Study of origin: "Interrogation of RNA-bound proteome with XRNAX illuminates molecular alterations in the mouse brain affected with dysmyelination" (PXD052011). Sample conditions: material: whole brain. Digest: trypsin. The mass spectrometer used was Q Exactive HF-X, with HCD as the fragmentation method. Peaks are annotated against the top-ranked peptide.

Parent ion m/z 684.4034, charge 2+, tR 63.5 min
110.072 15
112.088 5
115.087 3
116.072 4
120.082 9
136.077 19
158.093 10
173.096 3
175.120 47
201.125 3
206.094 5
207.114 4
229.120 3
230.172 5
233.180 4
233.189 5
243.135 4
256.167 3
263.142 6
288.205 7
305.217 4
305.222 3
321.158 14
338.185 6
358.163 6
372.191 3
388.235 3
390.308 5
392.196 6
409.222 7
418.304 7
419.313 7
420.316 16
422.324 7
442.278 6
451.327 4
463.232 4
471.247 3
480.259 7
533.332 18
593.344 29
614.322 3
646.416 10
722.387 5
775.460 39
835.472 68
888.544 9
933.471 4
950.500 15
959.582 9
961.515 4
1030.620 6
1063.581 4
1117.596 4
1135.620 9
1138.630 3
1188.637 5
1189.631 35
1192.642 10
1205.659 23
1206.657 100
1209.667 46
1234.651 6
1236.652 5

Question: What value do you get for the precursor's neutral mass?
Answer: Neutral mass = 2 × (m/z − 1.00728) = 1366.792 Da.

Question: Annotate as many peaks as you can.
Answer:
- 112.09: Imm-R-NH3
- 136.08: Imm-Y
- 158.09: y1-NH3
- 175.12: y1
- 201.13: DI-CO internal
- 229.12: DI internal
- 243.14: IE internal
- 256.17: IAA internal
- 305.22: tag ion
- 321.16: y2-NH3
- 338.19: y2
- 358.16: DIE internal
- 390.31: a1
- 392.20: y3-NH3
- 409.22: y3
- 418.30: b1
- 463.23: y4-NH3
- 471.25: DIEI internal
- 480.26: y4
- 533.33: b2
- 593.34: y5
- 646.42: b3
- 722.39: y6
- 775.46: b4
- 835.47: y7
- 888.54: b5
- 933.47: y8-NH3
- 950.50: y8
- 959.58: b6
- 1030.62: b7

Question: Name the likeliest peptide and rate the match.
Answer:
  [TMTpro]-LDIEIAAYR - 0.99

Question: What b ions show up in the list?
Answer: b1, b2, b3, b4, b5, b6 and b7.

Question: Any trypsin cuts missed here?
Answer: Count: 0.